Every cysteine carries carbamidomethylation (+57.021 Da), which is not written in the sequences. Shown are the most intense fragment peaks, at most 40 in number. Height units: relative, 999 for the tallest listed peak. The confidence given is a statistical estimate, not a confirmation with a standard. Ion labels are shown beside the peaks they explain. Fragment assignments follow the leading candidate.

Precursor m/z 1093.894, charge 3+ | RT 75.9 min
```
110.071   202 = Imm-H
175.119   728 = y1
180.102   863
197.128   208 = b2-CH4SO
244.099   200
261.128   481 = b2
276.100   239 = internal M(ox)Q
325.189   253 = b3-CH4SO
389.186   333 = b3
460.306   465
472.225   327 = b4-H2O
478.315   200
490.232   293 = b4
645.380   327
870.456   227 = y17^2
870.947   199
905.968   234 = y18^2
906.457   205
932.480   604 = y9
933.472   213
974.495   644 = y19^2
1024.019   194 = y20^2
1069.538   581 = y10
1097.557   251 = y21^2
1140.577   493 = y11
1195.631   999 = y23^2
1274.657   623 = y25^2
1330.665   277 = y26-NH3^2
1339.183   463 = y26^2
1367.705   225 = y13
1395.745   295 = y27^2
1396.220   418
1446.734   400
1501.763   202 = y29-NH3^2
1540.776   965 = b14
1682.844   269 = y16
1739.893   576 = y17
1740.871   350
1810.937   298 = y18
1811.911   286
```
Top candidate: LM(ox)QTLEGTPVFVHAGPFANIAHGNSSIIADR, secure, 99%
Modified residues: oxidation on M2
Molecular formula: C145H227N41O44S
Calculated mass: 3278.6506 Da
Explained intensity: 74%
From protein: C-1-tetrahydrofolate synthase, cytoplasmic (MTHFD1, P11586)

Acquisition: The material is from Homo sapiens. Sample conditions: material: liver tissue; method: LC-MS/MS, Q Exactive HF. The peptide ions were fragmented by HCD.